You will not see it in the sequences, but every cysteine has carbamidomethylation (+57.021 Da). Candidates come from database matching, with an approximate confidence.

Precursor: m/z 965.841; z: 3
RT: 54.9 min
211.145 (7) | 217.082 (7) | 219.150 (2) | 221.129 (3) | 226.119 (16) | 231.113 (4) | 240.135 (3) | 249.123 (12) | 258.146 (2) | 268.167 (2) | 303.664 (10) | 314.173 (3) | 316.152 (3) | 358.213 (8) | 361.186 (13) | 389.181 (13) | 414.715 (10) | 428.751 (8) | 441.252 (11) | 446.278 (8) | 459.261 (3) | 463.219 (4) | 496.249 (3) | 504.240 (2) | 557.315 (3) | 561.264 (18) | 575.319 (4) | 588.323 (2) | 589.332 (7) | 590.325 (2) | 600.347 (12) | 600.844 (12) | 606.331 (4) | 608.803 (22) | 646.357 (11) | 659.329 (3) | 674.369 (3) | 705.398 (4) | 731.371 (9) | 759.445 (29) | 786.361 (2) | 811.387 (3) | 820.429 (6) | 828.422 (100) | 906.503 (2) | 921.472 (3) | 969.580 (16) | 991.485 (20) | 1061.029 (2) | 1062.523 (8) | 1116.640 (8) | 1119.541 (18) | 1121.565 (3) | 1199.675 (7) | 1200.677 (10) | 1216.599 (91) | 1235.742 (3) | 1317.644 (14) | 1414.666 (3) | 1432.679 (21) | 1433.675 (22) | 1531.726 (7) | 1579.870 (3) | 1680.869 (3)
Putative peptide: LAEKFGLPIFTFVDTPGAYPGIGAEER, firm
Share of listed intensity explained: 89%
Explained peaks: 211.15 [internal LP], 217.08 [internal DT], 221.13 [internal FT-28], 226.12 [internal PGA], 231.11 [internal FT-18], 240.14 [internal EK-18], 249.12 [internal FT], 258.15 [internal EK], 268.17 [internal GLP], 314.17 [b3], 316.15 [internal VDT], 358.21 [internal PIF], 389.18 [internal PGAY], 414.72 [y8^2+], 428.75 [b8^2+], 446.28 [internal KFGL], 459.26 [internal PIFT], 463.22 [internal TFVD], 496.25 [y9^2+], 504.24 [y4], 561.26 [y5], 589.33 [b5], 600.35 [b11-18^2+], 600.84 [b11-17^2+], 606.33 [internal PIFTF], 608.80 [y12^2+], 646.36 [b6], 659.33 [y13^2+], 674.37 [b12-17^2+], 705.40 [internal PIFTFV], 731.37 [y7], 759.45 [b7], 811.39 [y8-17], 828.42 [y8], 969.58 [b9], 991.49 [y9], 1062.52 [y10], 1116.64 [b10], 1119.54 [y11], 1199.68 [b11-18], 1200.68 [b11-17], 1216.60 [y12], 1317.64 [y13], 1414.67 [y14-18], 1432.68 [y14], 1433.68 [y14 13C], 1531.73 [y15]

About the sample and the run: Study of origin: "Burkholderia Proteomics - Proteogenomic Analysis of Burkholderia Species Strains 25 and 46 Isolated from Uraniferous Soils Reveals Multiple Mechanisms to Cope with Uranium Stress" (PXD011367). The sample material stems from Burkholderia sp. H5.7(2011). Sample details: strain: SRS-46; genome: SAMN08567954; material: cells; treatment: uranyl nitrate; dose: 1000 µM uranium; time: 1 day; medium: 4 M medium with 0.04% yeast extract. The sample was digested using trypsin. Data were collected on Q Exactive.